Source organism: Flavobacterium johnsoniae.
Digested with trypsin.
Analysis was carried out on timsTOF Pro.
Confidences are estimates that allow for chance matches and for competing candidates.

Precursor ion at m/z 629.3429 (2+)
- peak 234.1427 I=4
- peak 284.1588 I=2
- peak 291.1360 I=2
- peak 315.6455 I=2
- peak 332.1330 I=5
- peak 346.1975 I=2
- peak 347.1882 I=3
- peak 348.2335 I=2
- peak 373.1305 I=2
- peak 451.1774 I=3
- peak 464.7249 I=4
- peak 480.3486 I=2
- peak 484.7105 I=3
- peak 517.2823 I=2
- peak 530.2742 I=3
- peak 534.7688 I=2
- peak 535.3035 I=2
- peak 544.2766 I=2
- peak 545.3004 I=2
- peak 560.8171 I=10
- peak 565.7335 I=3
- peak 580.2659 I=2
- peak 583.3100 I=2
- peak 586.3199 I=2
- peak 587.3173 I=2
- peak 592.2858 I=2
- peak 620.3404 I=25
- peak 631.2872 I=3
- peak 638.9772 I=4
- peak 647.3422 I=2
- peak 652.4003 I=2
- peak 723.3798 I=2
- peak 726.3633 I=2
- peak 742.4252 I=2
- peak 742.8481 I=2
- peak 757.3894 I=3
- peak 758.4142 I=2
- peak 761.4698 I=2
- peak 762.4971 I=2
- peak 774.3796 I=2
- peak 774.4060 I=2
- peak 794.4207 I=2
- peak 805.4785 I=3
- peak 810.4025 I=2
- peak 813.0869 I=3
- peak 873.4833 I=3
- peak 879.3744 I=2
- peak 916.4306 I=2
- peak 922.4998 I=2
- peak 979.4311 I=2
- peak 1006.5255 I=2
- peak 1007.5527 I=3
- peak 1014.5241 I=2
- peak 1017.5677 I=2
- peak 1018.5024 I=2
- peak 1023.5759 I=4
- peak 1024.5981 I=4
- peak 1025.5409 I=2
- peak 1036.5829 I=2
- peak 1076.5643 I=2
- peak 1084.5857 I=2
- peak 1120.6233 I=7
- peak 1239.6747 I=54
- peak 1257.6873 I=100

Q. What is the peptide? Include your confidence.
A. {"HPDFILSTLSK": "99%"}

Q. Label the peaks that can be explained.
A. precursor-18(2+) = 620.34, y10(2+) = 560.82, y10 = 1120.62, b3-18 = 332.13, y9 = 1023.58, y2 = 234.14, y5 = 535.30, b7 = 810.40, y7 = 761.47, b6 = 723.38, b5-18 = 592.29, b9-18 = 1006.53